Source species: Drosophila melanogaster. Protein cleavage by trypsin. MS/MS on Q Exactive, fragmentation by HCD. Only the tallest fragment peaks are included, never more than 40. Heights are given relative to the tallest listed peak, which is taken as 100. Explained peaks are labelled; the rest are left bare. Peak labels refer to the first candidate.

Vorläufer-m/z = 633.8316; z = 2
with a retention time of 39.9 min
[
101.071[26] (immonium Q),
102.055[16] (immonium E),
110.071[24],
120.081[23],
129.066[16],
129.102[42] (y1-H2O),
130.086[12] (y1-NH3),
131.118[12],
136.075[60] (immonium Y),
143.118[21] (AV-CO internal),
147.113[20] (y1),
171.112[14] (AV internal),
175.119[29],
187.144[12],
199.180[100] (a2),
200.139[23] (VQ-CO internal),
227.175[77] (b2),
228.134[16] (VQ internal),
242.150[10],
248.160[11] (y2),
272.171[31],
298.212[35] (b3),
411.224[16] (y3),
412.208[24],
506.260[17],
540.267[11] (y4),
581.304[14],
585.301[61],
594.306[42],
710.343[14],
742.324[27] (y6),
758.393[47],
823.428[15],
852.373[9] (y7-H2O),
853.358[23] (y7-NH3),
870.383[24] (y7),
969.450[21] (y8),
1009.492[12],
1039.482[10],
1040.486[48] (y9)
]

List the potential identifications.
ILAVQSDEYTK
Match probability: 0.99

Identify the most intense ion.
The peak at m/z 199.180 is assigned to a2, which represents the first 2 residues (IL), charge 1+, minus CO.

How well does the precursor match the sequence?
The error is -1.3 ppm relative to the theoretical m/z of 633.8324.

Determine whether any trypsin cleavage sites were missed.
No.

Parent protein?
Uncharacterized protein, isoform C (BEST:GM10035, Q7PLP5), residues 17 to 27; it is shared, with other genes numbering 2.